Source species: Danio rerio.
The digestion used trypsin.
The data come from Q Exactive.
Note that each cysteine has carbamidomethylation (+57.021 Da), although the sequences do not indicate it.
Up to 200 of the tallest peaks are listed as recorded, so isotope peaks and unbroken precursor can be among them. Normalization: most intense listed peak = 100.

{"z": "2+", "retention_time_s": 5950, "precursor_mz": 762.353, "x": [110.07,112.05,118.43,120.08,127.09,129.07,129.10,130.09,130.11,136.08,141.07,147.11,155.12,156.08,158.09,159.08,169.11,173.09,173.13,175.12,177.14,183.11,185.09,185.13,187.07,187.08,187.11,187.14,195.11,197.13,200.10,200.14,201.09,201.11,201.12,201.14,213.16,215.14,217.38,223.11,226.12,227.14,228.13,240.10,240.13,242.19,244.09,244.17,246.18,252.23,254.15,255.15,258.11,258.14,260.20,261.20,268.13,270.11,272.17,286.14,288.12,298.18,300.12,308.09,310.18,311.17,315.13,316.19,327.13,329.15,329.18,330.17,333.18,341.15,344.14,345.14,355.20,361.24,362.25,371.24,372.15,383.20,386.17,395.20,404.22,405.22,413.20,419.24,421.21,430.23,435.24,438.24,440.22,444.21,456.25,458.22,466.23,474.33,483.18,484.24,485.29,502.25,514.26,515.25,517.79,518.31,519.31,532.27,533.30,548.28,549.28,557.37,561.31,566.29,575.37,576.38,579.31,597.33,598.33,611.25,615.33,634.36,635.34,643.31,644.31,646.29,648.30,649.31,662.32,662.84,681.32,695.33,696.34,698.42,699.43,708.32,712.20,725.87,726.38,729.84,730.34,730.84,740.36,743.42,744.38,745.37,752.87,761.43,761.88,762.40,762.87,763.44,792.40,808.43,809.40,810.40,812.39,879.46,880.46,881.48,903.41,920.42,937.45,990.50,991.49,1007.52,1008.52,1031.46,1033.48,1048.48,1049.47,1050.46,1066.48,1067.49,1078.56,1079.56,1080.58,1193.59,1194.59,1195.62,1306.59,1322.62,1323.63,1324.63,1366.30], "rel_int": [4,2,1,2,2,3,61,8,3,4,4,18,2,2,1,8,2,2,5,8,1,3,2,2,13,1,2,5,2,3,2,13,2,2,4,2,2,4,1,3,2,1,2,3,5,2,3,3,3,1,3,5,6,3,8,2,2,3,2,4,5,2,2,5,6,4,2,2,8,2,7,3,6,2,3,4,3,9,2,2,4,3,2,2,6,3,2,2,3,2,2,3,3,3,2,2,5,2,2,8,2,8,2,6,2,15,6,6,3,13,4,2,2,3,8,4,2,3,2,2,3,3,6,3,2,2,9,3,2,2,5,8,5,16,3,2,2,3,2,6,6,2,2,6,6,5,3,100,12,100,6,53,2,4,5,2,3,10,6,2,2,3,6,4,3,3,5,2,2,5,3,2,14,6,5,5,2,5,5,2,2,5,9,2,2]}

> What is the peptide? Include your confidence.
  GEASIEQQDQQYK (very high, 99%)

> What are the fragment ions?
129.10 is y1-H2O | 130.09 is y1-NH3 | 130.11 is y1-H2O iso1 | 136.08 is immonium Y | 147.11 is y1 | 159.08 is a2 | 187.07 is b2 | 240.10 is b3-H2O | 258.11 is b3 | 270.11 is int(EAS-H2O) | 288.12 is int(EAS) | 310.18 is y2 | 327.13 is b4-H2O | 330.17 is int(SIE) | 345.14 is b4 | 372.15 is int(QQD) | 386.17 is int(EQQ) | 421.21 is y3-NH3 | 430.23 is a5 | 438.24 is y3 | 440.22 is b5-H2O | 458.22 is b5 | 548.28 is y4-H2O | 549.28 is y4-H2O iso1 | 566.29 is y4 | 681.32 is y5 | 920.42 is y7-NH3 | 937.45 is y7 | 1048.48 is y8-H2O | 1049.47 is y8-NH3 | 1066.48 is y8

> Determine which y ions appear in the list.
y1, y2, y3, y4, y5, y7 and y8.

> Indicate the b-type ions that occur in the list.
b2, b3, b4 and b5.

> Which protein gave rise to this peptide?
CD276 antigen homolog (si:dkey-208m12.2, F1Q8R1), residues 69 to 81; the same sequence is also encoded elsewhere (other genes: 1).